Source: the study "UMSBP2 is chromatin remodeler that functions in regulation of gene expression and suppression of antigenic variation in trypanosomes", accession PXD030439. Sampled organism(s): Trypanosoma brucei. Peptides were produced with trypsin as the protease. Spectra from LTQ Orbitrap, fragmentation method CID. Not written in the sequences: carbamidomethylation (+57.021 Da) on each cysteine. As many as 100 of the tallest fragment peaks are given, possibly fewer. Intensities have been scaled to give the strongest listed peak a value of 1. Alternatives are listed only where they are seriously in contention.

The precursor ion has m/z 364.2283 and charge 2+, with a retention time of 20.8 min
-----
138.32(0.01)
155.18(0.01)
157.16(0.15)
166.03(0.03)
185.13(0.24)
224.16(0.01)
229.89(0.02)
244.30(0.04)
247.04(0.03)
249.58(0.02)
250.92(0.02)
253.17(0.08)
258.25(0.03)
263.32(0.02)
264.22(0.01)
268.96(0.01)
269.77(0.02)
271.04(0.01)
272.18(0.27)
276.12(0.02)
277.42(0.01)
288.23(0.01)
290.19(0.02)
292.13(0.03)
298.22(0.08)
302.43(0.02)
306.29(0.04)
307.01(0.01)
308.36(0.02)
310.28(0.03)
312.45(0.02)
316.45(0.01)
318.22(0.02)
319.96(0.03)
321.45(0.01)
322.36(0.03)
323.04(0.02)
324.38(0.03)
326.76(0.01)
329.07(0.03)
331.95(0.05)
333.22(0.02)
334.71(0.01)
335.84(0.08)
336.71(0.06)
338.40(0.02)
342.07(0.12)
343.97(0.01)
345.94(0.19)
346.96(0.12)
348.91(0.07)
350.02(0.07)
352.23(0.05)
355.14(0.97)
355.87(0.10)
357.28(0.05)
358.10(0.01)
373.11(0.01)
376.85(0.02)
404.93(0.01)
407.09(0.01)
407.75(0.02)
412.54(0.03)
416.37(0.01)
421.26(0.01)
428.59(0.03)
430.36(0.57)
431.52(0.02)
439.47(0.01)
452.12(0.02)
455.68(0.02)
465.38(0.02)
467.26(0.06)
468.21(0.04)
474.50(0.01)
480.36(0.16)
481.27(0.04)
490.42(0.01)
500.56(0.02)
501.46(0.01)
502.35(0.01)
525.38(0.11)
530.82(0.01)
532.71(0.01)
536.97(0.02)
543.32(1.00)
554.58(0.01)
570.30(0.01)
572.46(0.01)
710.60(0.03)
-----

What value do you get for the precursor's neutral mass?
From (m/z − 1.00728) × 2 we get 726.442 Da.

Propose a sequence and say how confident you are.
* ALIGTPR (prob. 85%)

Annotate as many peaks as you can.
185.13 is b2 | 272.18 is y2 | 298.22 is b3 | 543.32 is y5

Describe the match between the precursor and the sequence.
Calculation gives m/z 364.2267, hence an error of +4.4 ppm.

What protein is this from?
J domain-containing protein (Tb09.160.0490, Q38FZ1), residues 199 to 205.